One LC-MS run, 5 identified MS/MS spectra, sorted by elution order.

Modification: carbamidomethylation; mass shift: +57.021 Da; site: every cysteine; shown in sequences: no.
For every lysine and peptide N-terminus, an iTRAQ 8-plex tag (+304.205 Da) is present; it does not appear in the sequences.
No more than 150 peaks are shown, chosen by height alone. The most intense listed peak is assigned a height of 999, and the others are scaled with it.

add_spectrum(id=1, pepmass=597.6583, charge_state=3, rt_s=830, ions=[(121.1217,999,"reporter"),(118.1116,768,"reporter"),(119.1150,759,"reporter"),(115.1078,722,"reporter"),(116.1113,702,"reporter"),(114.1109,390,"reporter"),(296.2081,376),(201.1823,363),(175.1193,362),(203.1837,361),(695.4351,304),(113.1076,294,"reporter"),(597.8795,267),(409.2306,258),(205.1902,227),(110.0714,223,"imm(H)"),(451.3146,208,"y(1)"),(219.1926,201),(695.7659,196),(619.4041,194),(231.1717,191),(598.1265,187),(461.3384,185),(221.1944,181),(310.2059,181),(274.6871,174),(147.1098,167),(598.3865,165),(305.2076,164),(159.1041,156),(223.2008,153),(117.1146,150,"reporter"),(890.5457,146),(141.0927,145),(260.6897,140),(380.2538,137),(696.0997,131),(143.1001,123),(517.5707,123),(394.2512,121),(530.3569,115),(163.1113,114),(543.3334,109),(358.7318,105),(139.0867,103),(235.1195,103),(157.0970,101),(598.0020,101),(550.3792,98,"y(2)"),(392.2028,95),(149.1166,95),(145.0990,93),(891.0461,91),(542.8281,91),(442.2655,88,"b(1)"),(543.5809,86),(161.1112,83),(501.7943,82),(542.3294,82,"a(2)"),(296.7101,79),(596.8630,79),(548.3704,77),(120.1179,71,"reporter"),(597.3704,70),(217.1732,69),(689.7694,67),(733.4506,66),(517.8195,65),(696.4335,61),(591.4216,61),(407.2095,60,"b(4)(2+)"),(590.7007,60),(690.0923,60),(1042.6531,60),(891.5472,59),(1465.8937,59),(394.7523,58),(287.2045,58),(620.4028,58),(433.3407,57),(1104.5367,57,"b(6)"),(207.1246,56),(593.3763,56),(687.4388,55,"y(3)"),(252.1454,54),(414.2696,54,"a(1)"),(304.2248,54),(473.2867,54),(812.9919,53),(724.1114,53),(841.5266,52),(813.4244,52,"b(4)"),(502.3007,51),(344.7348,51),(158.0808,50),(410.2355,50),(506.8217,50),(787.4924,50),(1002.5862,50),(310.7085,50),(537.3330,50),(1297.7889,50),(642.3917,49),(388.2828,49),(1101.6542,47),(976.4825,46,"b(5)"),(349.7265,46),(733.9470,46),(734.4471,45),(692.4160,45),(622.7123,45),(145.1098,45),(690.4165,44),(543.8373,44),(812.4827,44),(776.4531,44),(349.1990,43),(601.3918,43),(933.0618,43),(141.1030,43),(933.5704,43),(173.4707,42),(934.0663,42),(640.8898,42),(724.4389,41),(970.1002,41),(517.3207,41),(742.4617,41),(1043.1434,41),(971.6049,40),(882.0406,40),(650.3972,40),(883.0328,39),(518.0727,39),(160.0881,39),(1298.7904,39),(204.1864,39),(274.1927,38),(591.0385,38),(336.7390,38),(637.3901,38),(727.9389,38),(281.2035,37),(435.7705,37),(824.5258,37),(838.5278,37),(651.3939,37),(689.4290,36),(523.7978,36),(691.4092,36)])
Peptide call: HQENYQHVK [0.90]
Modified residues: only the fixed ones
Molecular formula: C65[13C]14H123N23[15N]2O22
Calculated monoisotopic mass: 1789.9685 Da
Matched intensity: 33%

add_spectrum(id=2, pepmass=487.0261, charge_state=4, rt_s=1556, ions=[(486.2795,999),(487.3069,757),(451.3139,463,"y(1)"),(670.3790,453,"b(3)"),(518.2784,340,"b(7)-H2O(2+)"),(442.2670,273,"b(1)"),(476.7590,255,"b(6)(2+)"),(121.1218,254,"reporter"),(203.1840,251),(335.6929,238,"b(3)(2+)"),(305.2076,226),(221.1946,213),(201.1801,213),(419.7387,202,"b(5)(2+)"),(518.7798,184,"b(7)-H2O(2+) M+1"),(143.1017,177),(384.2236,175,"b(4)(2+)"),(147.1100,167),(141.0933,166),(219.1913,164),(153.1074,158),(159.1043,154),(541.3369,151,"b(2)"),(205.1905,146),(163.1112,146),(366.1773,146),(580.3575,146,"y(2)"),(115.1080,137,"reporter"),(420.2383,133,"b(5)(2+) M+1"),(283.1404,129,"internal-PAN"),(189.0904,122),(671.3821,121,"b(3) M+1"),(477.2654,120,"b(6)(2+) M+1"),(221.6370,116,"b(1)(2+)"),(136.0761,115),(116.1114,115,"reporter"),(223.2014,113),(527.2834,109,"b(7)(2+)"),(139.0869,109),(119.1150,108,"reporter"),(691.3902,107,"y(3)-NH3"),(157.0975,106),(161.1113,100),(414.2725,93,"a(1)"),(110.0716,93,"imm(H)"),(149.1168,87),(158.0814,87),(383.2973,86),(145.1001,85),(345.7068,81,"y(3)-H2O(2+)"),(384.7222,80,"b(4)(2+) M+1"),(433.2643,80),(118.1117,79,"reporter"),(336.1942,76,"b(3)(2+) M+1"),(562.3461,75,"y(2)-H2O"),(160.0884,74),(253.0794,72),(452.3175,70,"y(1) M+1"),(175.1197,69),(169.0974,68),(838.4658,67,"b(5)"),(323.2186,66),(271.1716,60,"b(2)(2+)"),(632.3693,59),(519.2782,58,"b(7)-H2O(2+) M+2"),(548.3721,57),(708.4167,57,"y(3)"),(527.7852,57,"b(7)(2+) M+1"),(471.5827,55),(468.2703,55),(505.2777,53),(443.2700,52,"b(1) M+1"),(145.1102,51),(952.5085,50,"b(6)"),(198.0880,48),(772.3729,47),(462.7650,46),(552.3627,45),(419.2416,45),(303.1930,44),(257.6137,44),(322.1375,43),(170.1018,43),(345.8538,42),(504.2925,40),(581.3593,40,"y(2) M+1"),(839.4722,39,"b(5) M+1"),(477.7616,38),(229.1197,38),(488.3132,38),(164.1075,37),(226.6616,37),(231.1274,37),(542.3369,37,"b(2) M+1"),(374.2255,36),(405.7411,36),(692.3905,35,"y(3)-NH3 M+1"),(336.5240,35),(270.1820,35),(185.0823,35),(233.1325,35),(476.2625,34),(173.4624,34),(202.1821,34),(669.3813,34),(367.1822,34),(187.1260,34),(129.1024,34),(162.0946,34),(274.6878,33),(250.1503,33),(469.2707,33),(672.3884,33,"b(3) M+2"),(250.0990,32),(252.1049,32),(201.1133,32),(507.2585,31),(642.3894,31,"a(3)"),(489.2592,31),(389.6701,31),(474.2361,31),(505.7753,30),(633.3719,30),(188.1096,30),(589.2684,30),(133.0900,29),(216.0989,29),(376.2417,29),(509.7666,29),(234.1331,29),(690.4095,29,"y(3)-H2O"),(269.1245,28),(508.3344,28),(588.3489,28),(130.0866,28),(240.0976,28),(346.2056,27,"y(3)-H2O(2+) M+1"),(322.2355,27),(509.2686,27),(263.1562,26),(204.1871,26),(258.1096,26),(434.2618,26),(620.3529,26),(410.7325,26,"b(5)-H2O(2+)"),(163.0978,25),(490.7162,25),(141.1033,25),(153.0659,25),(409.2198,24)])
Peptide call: HVEPANTAIQEK [0.99]
Modified residues: only the fixed ones
Molecular formula: C71[13C]14H141N23[15N]2O26
Calculated monoisotopic mass: 1944.0890 Da
Matched intensity: 41%

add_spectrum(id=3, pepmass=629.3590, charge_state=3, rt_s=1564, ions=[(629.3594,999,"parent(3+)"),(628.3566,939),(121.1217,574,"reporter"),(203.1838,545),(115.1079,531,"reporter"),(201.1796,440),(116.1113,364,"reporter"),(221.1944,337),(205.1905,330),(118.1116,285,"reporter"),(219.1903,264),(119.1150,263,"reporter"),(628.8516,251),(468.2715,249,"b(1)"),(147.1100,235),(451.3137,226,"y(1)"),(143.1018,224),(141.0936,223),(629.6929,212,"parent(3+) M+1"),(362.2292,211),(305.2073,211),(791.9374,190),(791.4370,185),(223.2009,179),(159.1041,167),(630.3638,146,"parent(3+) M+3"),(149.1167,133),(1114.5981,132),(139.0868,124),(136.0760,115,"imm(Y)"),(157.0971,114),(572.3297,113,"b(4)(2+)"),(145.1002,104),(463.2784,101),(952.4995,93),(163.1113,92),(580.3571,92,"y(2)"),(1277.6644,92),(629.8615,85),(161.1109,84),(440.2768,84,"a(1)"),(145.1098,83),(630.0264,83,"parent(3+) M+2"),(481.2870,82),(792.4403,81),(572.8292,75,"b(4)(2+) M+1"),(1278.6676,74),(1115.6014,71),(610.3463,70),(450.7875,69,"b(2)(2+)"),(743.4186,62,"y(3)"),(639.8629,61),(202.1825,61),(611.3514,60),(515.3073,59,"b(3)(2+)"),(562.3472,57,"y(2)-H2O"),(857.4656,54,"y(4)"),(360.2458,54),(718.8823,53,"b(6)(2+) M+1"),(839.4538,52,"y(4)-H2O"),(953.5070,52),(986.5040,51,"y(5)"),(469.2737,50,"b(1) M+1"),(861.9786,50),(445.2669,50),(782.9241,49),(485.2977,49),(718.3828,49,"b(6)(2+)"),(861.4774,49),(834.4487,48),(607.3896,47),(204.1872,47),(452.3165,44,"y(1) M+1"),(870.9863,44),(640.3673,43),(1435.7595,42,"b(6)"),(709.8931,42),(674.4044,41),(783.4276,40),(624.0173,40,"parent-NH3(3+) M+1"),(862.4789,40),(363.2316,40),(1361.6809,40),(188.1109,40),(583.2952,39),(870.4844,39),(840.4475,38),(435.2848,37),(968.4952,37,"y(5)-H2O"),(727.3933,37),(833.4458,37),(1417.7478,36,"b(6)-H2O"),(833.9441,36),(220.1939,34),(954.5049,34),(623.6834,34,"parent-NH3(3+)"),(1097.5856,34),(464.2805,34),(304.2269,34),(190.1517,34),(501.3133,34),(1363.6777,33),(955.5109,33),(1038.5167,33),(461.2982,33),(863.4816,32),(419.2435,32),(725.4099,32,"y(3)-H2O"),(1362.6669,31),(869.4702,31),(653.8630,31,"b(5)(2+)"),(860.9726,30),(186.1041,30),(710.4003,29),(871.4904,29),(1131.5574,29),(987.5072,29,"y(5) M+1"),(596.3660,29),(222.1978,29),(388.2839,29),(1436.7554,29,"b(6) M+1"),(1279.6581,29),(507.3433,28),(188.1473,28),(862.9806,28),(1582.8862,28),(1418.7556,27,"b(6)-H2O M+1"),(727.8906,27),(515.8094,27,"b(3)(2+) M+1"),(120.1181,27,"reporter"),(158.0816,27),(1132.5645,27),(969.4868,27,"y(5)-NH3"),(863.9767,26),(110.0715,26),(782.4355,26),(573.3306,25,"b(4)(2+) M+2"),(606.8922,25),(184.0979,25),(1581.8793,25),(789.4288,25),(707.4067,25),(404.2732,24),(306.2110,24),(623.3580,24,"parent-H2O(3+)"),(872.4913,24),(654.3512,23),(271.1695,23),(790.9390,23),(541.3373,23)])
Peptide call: YKENYEK [0.99]
Modified residues: only the fixed ones
Molecular formula: C65[13C]21H136N19[15N]3O24
Calculated monoisotopic mass: 1885.0713 Da
Matched intensity: 37%

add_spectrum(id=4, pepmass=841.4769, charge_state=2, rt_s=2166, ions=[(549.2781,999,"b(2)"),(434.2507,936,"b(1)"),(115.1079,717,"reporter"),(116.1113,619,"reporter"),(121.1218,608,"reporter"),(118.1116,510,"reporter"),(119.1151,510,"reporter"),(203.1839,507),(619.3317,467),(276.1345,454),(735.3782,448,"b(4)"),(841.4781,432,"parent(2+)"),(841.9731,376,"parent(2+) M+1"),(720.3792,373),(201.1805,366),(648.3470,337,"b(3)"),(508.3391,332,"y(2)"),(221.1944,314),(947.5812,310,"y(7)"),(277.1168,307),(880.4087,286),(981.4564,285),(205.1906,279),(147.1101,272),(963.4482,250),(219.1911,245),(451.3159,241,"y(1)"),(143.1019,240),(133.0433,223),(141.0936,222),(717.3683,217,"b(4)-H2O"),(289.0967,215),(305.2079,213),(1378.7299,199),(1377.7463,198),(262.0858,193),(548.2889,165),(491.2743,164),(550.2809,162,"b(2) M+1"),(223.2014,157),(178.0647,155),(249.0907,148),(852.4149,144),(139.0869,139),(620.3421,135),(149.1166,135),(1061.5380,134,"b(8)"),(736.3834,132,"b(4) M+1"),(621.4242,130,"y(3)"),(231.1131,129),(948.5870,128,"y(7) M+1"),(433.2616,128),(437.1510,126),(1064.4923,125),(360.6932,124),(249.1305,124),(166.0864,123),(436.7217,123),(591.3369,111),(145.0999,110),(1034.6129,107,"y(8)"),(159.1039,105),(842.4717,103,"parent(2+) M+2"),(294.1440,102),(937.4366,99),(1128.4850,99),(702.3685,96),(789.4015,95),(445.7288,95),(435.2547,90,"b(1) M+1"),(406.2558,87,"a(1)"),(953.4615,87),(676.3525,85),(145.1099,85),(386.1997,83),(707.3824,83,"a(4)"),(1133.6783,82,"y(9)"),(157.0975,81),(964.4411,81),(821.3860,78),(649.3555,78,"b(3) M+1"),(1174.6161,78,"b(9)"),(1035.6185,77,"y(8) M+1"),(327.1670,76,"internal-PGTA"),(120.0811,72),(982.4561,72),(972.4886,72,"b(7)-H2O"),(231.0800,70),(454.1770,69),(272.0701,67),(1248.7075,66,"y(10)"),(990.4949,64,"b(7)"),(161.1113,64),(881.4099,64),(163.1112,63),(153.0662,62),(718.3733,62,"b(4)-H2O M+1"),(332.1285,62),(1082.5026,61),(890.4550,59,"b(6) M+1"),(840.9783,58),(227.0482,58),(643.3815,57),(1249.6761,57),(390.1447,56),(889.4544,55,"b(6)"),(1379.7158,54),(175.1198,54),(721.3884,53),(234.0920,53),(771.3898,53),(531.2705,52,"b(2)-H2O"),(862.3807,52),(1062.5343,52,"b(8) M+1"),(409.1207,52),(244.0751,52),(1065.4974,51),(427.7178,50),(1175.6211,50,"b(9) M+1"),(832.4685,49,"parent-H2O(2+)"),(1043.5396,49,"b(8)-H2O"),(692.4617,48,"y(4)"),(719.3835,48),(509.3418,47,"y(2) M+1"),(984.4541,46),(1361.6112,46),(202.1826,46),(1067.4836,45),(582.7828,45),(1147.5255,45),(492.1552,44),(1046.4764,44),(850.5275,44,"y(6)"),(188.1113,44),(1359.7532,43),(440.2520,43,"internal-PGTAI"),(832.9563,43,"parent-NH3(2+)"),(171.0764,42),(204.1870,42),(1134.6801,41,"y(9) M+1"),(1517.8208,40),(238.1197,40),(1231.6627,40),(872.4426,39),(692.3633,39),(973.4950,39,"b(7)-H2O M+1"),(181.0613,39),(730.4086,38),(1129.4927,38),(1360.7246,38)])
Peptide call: EDVSPGTAIGK [0.99]
Modified residues: only the fixed ones
Molecular formula: C59[13C]14H124N18[15N]2O24
Calculated monoisotopic mass: 1680.9508 Da
Matched intensity: 45%

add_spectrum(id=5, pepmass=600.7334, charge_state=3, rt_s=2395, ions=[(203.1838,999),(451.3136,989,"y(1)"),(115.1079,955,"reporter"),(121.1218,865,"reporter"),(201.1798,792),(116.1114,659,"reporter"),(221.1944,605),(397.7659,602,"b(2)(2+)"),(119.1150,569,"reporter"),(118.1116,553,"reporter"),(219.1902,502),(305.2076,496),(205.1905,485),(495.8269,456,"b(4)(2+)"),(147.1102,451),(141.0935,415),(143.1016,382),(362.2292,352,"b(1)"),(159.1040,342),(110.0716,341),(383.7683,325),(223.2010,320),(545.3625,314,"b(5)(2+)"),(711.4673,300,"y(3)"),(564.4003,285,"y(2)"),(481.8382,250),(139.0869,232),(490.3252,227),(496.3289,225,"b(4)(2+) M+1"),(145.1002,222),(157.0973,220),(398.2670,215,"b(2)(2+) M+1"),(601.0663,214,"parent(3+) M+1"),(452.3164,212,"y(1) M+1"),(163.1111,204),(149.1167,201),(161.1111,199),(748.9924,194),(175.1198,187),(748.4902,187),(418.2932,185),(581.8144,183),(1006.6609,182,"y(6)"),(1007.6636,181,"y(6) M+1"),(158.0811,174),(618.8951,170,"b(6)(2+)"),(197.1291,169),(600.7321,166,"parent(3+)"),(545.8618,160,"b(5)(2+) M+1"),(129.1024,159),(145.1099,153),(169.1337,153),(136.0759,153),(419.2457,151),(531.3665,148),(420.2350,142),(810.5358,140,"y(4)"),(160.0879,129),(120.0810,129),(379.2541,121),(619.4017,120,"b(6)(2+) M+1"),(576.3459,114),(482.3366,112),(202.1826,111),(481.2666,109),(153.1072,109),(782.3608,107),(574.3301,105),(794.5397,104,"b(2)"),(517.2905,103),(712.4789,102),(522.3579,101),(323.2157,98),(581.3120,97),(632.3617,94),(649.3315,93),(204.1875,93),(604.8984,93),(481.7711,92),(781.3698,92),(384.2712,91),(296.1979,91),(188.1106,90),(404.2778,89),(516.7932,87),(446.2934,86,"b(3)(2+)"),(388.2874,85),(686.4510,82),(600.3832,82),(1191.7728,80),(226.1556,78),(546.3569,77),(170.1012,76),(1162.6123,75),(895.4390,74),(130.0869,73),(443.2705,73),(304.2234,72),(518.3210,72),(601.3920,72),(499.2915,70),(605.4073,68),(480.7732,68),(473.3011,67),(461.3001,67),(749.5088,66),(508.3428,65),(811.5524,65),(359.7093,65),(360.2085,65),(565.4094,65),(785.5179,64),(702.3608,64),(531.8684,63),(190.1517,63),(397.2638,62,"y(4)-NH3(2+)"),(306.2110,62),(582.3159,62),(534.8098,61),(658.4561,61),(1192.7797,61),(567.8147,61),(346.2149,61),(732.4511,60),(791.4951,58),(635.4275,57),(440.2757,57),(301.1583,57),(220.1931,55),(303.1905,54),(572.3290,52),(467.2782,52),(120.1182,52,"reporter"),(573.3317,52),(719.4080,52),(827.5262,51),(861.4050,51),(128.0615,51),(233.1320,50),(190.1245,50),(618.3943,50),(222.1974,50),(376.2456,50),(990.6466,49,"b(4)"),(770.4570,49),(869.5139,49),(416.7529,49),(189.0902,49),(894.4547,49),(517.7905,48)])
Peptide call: GKPVVFLK [0.99]
Modified residues: only the fixed ones
Molecular formula: C65[13C]21H146N19[15N]3O18
Calculated monoisotopic mass: 1799.1801 Da
Matched intensity: 35%

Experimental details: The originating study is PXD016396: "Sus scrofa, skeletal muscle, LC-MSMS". The biological material was derived from Sus scrofa domesticus. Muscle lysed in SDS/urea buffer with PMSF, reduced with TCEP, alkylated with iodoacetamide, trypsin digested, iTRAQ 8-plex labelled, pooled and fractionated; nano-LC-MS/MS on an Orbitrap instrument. Sample conditions: run type: fraction series; strain: Duroc x Landrace x Large White crossbred; material: longissimus dorsi skeletal muscle; multiplexed diets: control (1.31% lysine), lysine deficiency (0.83% lysine), lysine rescue, pooled reference; fraction: 8. Digestion was done with trypsin. Instrument used: Orbitrap Fusion. Fragmentation used: HCD.